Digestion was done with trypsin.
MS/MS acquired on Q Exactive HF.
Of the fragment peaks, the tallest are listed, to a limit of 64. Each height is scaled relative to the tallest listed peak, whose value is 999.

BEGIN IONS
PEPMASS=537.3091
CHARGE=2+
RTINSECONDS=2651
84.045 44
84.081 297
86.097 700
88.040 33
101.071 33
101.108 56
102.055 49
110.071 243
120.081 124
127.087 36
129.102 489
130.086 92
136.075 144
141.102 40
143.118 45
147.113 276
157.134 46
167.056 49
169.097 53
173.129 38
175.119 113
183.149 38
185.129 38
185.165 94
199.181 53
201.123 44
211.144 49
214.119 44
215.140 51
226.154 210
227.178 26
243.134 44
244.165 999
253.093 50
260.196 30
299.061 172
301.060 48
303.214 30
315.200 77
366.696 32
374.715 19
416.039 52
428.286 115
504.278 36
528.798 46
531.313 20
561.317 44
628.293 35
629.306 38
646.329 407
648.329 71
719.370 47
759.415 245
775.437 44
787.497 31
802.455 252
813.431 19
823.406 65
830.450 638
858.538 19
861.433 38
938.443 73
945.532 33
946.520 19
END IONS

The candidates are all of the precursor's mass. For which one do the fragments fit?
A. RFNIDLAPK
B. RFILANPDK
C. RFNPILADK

RFNIDLAPK, candidate A. Matched b and y fragment ions: 7 for A, 1 for B and 1 for C.

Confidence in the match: 99%
Identified fragments: [(84.081, "imm. K-NH3"), (86.097, "imm. L/I"), (88.040, "imm. D"), (101.108, "imm. K"), (120.081, "imm. F"), (129.102, "y1-H2O"), (130.086, "y1-NH3"), (141.102, "int AP-CO"), (147.113, "y1"), (157.134, "int LA-CO"), (169.097, "int AP"), (185.129, "int LA"), (226.154, "y2-H2O"), (244.165, "y2"), (315.200, "y3"), (428.286, "y4"), (528.798, "prec-NH3++"), (629.306, "b5-NH3"), (646.329, "b5"), (759.415, "b6"), (802.455, "a7"), (813.431, "b7-NH3"), (830.450, "b7")]